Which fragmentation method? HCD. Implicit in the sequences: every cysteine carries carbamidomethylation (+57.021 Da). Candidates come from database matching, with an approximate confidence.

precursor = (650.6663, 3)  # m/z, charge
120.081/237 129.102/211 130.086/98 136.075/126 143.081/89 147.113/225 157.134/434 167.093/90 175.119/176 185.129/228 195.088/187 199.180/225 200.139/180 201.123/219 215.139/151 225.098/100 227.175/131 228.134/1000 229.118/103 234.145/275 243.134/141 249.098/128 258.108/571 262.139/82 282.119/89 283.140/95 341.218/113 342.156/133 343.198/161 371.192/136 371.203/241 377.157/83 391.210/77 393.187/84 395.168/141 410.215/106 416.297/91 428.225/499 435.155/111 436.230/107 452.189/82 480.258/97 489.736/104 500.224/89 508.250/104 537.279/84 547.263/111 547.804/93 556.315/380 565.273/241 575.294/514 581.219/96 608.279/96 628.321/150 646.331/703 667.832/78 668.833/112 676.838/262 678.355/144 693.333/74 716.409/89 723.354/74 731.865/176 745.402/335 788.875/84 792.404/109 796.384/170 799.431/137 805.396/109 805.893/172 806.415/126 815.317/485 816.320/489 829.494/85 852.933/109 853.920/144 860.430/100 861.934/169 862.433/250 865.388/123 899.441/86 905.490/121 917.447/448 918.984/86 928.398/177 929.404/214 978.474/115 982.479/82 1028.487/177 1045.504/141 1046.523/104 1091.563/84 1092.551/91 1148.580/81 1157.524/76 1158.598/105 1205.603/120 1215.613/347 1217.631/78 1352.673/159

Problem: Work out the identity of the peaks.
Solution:
147.113  y1 +K
234.145  y2 +S
371.203  y3 +H
428.225  y4 +G
575.294  y5 +F
646.331  y6 +A
745.402  y7 +V
860.430  y8 +D
917.447  y9 +G
1045.504  y10 +Q
1158.598  y11 +L
1215.613  y12 +G
1352.673  y13 +H
676.838  y13 2+
805.396  y15 2+ +EQ
861.934  y16 2+ +L
228.134  b2 +[+43.0058]-AL
341.218  b3 +L
792.404  b7
905.490  b8 +L
1205.603  b11 +QGD
129.102  y1-H2O
130.086  y1-NH3
410.215  y4-H2O
628.321  y6-H2O
899.441  y9-H2O
1028.487  y10-NH3
667.832  y13-H2O 2+
731.865  y14-H2O 2+
796.384  y15-H2O 2+
852.933  y16-H2O 2+
537.279  b10-NH3 2+
200.139  a2
167.093  int HG-CO
195.088  int HG
199.180  int LL-CO
215.139  int LE-CO
225.098  int HS
227.175  int LL
243.134  int LE
258.108  int EQ
282.119  int GHS
342.156  int FGH
371.192  int LEQ
377.157  int EQH-H2O
395.168  int EQH
436.230  int QHGL
452.189  int EQHG
508.250  int LEQH
120.081  immonium F
805.893  y15 2+ iso1
862.433  y16 2+ iso1

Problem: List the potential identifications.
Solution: [+43.0058]-ALLEQHGLQGDVAFGHSK
Match probability: 99%

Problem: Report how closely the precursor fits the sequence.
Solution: Expected m/z 650.6658; deviation +0.8 ppm.

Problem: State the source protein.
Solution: Unconventional myosin-Ig (MYO1G, B0I1T2), residues 673 to 690.